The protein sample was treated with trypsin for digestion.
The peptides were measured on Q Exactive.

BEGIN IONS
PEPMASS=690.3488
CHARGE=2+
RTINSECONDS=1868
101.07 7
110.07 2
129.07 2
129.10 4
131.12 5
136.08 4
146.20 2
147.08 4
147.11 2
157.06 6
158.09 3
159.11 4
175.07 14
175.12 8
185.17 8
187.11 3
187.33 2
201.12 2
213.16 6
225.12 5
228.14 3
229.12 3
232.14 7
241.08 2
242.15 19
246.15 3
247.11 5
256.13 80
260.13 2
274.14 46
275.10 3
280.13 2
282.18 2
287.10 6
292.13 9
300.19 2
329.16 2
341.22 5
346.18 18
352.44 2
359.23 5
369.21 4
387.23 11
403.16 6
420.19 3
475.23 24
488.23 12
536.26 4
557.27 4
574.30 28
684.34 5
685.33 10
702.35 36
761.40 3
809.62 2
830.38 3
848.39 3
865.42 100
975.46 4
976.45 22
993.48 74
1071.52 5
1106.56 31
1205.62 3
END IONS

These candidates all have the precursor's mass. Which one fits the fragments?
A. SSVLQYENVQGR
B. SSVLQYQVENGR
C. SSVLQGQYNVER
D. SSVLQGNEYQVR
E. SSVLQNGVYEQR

B (SSVLQYQVENGR). The counts of b and y ions that match are 10 for A, 13 for B, 8 for C, 8 for D and 8 for E.

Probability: 0.99
Assigned peaks: 865.42 y7, 256.13 b3-H2O, 993.48 y8, 274.14 b3, 702.35 y6, 1106.56 y9, 574.30 y5, 475.23 y4, 976.45 y8-NH3, 242.15 internal LQ, 346.18 y3, 175.07 b2, 488.23 y8-H2O++, 387.23 b4, 685.33 y6-NH3, 292.13 internal QY, 185.17 internal VL-CO, 175.12 y1, 101.07 Q immonium, 232.14 y2, 157.06 b2-H2O, 213.16 internal VL, 359.23 a4, 341.22 internal VLQ, 684.34 y6-H2O, 136.08 Y immonium, 147.08 a2, 369.21 b4-H2O, 557.27 y5-NH3, 159.11 internal SV-CO, 246.15 a3, 187.11 internal SV, 420.19 internal QYQ, 228.14 internal QV, 158.09 y1-NH3, 229.12 internal VE, 848.39 y7-NH3, 1205.62 y10, 329.16 y3-NH3, 300.19 internal SVL, 282.18 internal SVL-H2O, 201.12 internal VE-CO